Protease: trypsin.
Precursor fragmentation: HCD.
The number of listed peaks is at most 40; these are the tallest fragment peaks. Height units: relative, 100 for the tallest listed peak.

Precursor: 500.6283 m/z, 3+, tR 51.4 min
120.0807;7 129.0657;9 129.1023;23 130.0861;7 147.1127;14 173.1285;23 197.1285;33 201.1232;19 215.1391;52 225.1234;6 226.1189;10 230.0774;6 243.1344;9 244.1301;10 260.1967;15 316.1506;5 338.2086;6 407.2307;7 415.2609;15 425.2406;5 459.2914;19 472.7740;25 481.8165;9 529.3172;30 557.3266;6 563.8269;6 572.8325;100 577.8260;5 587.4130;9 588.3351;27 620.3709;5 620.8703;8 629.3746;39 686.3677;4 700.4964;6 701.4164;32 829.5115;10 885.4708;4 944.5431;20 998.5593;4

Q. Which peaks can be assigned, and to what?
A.
| m/z | ion |
|---|---|
| 147.11 | y1 |
| 260.20 | y2 |
| 459.29 | y4 |
| 588.34 | y5 |
| 701.42 | y6 |
| 829.51 | y7 |
| 415.26 | y7^2 |
| 944.54 | y8 |
| 472.77 | y8^2 |
| 529.32 | y9^2 |
| 572.83 | y10^2 |
| 629.37 | y11^2 |
| 243.13 | b2 |
| 129.10 | y1-H2O |
| 130.09 | y1-NH3 |
| 563.83 | y10-H2O^2 |
| 620.37 | y11-H2O^2 |
| 225.12 | b2-H2O |
| 338.21 | b3-H2O |
| 425.24 | b4-H2O |
| 215.14 | a2 |
| 173.13 | int(LS-CO) |
| 201.12 | int(LS) |
| 244.13 | int(DK) |
| 316.15 | int(SLD) |
| 620.87 | y11-H2O^2 iso1 |

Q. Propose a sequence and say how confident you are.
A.
1) EILSLDKLEAQLK, very strong, 99%